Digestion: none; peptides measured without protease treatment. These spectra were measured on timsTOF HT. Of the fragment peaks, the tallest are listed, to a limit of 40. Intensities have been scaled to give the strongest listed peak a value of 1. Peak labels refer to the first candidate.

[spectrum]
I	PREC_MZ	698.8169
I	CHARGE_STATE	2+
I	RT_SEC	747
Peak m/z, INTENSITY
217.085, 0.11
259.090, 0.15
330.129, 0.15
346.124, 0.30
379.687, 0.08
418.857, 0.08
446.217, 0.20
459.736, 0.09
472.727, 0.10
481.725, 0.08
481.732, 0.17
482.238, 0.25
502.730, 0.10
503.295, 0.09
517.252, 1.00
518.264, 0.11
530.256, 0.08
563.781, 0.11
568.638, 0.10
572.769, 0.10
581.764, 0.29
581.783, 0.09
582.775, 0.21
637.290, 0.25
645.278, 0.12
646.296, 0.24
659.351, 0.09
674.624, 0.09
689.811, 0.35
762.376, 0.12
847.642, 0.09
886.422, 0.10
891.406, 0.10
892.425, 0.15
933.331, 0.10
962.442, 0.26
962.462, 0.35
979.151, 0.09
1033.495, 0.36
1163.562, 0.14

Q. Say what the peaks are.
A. 217.085 (y2-H2O) | 259.090 (internal-EE) | 330.129 (internal-AEE) | 346.124 (y3-H2O) | 446.217 (b9²⁺) | 472.727 (b10-H2O²⁺) | 481.732 (b10²⁺) | 503.295 (b5) | 517.252 (b11²⁺) | 572.769 (b12-H2O²⁺) | 581.764 (b12²⁺) | 637.290 (b13-H2O²⁺) | 646.296 (b13²⁺) | 689.811 (parent-H2O²⁺) | 762.376 (b8) | 891.406 (b9) | 933.331 (y10-H2O) | 962.462 (b10) | 1033.495 (b11)

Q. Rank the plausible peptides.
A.
1. FGIKGGSDEAAEES [99%]

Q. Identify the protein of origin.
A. Svs2 protein (Semg1, Q3B802), residues 49 to 62 (other genes whose proteins hold it: 1).

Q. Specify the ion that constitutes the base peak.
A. m/z 517.252 is b11²⁺: the first 11 residues (FGIKGGSDEAA), charge 2+.